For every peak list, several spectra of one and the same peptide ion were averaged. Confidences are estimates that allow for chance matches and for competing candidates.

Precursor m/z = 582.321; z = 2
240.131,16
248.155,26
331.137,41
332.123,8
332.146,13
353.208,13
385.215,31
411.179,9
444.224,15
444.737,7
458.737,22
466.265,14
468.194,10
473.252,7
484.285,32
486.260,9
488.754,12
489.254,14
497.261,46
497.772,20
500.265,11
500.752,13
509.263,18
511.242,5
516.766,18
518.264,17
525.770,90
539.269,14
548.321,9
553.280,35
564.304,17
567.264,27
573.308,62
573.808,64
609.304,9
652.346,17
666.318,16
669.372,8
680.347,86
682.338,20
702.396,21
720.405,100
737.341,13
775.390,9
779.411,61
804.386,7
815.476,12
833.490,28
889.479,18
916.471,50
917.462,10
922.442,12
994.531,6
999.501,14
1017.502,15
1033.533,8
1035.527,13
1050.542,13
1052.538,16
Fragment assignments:
- y_2 +TK, 248.16
- y_3 +H, 385.22
- y_4 +V, 484.29
- y_6 +HV, 720.41
- y_7 +L, 833.49
- y_8 2+ +C[+57.0215], 497.26
- y_9 +G, 1050.54
- y_9 2+, 525.77
- b_3 +LGC[+57.0215], 331.14
- b_4 +L, 444.22
- b_6 +HV, 680.35
- b_7 +V, 779.41
- b_8 +H, 916.47
- b_8 2+, 458.74
- b_9 +T, 1017.50
- b_9 2+, 509.26
- y_4-H2O, 466.27
- y_6-H2O, 702.40
- y_7-H2O, 815.48
- y_8-NH3 2+, 488.75
- y_9-H2O 2+, 516.77
- b_9-H2O, 999.50
- b_9-H2O 2+, 500.27
- a_6, 652.35
- parent-H2O 2+, 573.31
- parent-NH3 2+, 573.81
- internal-C[+57.0215]LH, 411.18
- internal-GC[+57.0215]LH, 468.19
- internal-HVVH, 473.25
- b_3 isotope, 332.15
- y_8-NH3 2+ isotope, 489.25
- b_8 isotope, 917.46
Call: LGC[+57.0215]LHVVHTK 99%
Modified residues: carbamidomethylation on C3
Formula: C51H86N16O13S
Calculated monoisotopic mass: 1162.6281 Da
Explained intensity: 73%
Cleavages seen: 8 of 9

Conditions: The biological source of the sample is Zea mays. Fragmentation | CID.